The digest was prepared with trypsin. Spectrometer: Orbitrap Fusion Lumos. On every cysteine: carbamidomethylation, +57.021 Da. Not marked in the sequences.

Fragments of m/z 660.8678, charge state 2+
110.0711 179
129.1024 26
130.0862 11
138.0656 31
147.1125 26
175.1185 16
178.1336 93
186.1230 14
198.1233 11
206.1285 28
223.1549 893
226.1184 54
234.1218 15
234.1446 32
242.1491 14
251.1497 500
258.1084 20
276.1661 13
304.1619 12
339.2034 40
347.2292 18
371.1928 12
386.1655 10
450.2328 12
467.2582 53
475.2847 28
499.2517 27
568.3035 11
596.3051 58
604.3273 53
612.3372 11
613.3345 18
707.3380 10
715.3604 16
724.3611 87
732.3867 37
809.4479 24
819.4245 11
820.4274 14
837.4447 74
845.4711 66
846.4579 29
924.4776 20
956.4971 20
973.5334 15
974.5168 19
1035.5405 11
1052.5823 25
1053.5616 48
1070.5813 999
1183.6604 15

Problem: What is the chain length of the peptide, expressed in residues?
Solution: It has 11 residues.

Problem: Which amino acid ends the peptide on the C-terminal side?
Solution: The residue is lysine (K).

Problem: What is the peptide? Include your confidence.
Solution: HIPQLQEQLSK 99%

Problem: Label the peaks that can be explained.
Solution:
110.0711: Imm-H
129.1024: y1-H2O
130.0862: y1-NH3
147.1125: y1
198.1233: int PQ-CO
223.1549: a2
226.1184: int PQ
234.1446: y2
242.1491: int QL
251.1497: b2
258.1084: int QE
339.2034: int IPQ
347.2292: y3
371.1928: int LQE
386.1655: int QEQ
467.2582: int PQLQ
475.2847: y4
499.2517: int QLQE
596.3051: int PQLQE
604.3273: y5
715.3604: y6-NH3
724.3611: int PQLQEQ
732.3867: y6
845.4711: y7
846.4579: b7
956.4971: b8-H2O
973.5334: y8
974.5168: b8
1052.5823: y9-H2O
1053.5616: y9-NH3
1070.5813: y9
1183.6604: y10